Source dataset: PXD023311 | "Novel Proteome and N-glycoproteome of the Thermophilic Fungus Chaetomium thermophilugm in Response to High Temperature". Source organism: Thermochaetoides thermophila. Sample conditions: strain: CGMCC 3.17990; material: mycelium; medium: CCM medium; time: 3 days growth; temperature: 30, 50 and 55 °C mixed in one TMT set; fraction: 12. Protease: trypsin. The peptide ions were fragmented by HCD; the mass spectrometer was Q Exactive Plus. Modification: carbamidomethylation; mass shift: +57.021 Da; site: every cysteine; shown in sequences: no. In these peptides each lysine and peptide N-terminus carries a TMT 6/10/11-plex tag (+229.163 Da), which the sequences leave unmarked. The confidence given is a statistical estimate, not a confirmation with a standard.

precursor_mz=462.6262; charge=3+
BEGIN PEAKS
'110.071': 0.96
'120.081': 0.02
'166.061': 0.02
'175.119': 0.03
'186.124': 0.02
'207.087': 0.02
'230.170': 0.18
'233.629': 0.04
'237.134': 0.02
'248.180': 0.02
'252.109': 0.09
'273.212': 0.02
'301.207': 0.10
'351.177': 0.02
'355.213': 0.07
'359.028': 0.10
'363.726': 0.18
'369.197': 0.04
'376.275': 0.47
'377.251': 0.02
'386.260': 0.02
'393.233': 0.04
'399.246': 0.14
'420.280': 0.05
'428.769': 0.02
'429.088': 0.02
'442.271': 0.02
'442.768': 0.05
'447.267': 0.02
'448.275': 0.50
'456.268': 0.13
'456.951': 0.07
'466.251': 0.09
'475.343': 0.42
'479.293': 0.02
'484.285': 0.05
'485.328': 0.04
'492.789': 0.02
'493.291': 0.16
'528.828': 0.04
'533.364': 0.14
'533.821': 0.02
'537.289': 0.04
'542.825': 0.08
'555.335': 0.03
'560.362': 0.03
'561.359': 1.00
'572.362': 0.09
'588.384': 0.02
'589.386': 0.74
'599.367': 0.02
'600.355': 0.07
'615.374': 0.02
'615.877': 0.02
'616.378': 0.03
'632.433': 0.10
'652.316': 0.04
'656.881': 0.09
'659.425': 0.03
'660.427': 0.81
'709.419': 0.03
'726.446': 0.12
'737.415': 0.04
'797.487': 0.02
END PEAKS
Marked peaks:
m/z 376.275: y1 +K
m/z 475.343: y2 +V
m/z 589.386: y3 +N
m/z 726.446: y4 +H
m/z 363.726: y4^2
m/z 301.207: b1 +A
m/z 448.275: b2 +F
m/z 561.359: b3 +L
m/z 660.427: b4 +V
m/z 797.487: b5 +H
m/z 399.246: b5^2
m/z 456.268: b6^2 +N
m/z 572.362: y3-17
m/z 709.419: y4-17
m/z 355.213: y4-17^2
m/z 447.267: b6-18^2
m/z 273.212: a1
m/z 420.280: a2
m/z 533.364: a3
m/z 632.433: a4
m/z 456.951: prec-17^3
m/z 237.134: VH internal
m/z 252.109: HN internal
m/z 351.177: VHN internal
m/z 110.071: imm. H
m/z 120.081: imm. F
m/z 230.170: intact tag
Best match: AFLVHNVK
Probability correct: 99%
Mods: only the fixed ones
Calculated mass: 1384.8597 Da
Mass error: -2.1 ppm
Protein: 60S ribosomal protein L32-like protein (CTHT_0027000, G0S6V4)
Location: 74-81
Order taken from the database: none